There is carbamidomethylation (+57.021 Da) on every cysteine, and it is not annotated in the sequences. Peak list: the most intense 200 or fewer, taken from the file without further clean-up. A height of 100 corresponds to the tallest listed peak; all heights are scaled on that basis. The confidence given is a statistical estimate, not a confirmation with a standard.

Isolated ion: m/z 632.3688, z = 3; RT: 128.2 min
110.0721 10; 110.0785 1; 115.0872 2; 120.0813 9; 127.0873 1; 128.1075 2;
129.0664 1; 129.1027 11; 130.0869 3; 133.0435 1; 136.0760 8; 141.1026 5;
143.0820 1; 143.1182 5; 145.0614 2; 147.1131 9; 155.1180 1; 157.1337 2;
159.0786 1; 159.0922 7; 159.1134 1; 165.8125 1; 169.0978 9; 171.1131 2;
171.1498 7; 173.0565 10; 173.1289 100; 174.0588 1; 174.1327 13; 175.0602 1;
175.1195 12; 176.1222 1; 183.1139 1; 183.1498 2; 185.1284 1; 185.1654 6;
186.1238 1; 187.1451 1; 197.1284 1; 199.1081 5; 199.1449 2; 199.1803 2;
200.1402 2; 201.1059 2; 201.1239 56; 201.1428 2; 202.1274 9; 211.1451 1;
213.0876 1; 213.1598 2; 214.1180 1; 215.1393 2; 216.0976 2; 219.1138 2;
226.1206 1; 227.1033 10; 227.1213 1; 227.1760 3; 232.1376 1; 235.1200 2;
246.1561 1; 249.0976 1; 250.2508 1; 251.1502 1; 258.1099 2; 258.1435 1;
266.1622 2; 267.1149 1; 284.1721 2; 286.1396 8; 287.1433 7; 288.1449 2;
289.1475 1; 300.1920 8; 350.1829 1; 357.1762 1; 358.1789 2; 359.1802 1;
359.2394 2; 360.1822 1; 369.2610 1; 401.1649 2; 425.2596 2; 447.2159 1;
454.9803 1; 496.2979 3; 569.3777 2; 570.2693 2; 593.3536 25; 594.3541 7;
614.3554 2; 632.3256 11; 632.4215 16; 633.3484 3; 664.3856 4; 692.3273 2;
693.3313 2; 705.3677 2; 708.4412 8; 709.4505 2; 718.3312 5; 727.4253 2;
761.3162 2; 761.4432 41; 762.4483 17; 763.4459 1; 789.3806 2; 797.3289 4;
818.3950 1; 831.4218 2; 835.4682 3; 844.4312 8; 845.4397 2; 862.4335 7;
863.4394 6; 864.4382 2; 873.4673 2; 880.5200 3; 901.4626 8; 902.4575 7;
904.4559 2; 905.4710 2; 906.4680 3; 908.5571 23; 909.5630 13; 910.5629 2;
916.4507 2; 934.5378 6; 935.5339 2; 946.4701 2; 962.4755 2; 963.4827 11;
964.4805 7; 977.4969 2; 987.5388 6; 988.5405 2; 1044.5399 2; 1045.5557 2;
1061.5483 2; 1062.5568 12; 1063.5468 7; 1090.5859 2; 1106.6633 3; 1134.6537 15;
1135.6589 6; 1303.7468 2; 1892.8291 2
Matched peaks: 175.1195 is y1 +R, 246.1561 is y2 +A, 359.2394 is y3 +L, 496.2979 is y4 +H, 593.3536 is y5 +P, 664.3856 is y6 +A, 761.4432 is y7 +P, 987.5388 is y9 +PQ(+0.98), 201.1239 is b2 +SI, 300.1920 is b3 +V, 569.3777 is b5 +IR, 908.5571 is b8 +PLE, 1134.6537 is b10 +PQ(+0.98), 873.4673 is y8-NH3, 183.1139 is b2-H2O, 173.1289 is a2, 1106.6633 is a10, 141.1026 is int PA-CO, 157.1337 is int LA-CO, 169.0978 is int PA, 183.1498 is int PL-CO, 185.1284 is int LA, 185.1654 is int IV-CO, 199.1081 is int EP-CO, 211.1451 is int PL, 213.1598 is int IV, 227.1033 is int EP, 235.1200 is int PH, 251.1502 is int HL, 369.2610 is int VIR, 110.0721 is Imm-H, 174.1327 is a2 iso1, 176.1222 is y1 iso1, 202.1274 is b2 iso1, 594.3541 is y5 iso1, 762.4483 is y7 iso1, 763.4459 is y7 iso2, 909.5630 is b8 iso1, 910.5629 is b8 iso2, 988.5405 is y9 iso1, 1135.6589 is b10 iso1
Sequence: SIVIRPLEPQ(+0.98)PAPHLAR
Probability: 99%
PTMs: deamidation on Q10; Error: +3.0 ppm; Matched intensity: 56%; Bonds covered: 11 of 16; Organism: Homo sapiens

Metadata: The specimen is from Homo sapiens. Protease for the digest: trypsin. Fragmentation | HCD.